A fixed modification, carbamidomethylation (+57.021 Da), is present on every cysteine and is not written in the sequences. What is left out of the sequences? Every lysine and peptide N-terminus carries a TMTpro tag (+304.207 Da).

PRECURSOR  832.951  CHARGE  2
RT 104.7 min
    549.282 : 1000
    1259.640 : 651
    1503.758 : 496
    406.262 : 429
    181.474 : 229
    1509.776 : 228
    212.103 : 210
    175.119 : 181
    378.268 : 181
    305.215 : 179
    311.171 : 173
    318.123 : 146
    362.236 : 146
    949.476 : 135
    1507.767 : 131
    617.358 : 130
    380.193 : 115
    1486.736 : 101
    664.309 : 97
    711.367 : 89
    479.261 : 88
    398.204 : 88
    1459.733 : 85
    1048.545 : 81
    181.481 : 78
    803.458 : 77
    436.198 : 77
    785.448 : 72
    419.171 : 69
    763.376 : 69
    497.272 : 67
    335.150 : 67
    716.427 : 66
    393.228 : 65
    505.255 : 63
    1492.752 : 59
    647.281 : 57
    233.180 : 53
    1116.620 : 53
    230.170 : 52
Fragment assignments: y1 +R = 175.119 | y2 +C = 335.150 | y3 +T = 436.198 | y4 +L = 549.282 | y5 +D = 664.309 | y6 +V = 763.376 | y8 +SV = 949.476 | y9 +V = 1048.545 | y11 +PN = 1259.640 | b1 +T = 406.262 | b3 +PN = 617.358 | b4 +V = 716.427 | b5 +S = 803.458 | b8 +VVD = 1116.620 | y2-NH3 = 318.123 | y3-NH3 = 419.171 | y5-NH3 = 647.281 | b5-H2O = 785.448 | a1 = 378.268 | int(PN) = 212.103 | int(PNV) = 311.171 | int(PNVS) = 398.204 | int(PNVSV) = 497.272 | intact tag = 305.215
Proposed peptides:
1) TPNVSVVDLTCR - 0.99
Chemical formula: C64[13C]7H122N18[15N]2O23S
Monoisotopic mass: 1663.8888 Da
Share of listed intensity explained: 68%
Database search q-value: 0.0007
Neutral mass: 1663.887 Da

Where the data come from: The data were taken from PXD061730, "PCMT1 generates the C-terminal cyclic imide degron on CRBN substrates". Species listed for the study: Homo sapiens and Mus musculus. The sample: run type: fraction series; material: hippocampus; tmt channels: wild type and Crbn knockout mice (4 each); fraction: 10. The peptides result from digestion with trypsin. MS instrument: Orbitrap Eclipse | fragmentation: HCD.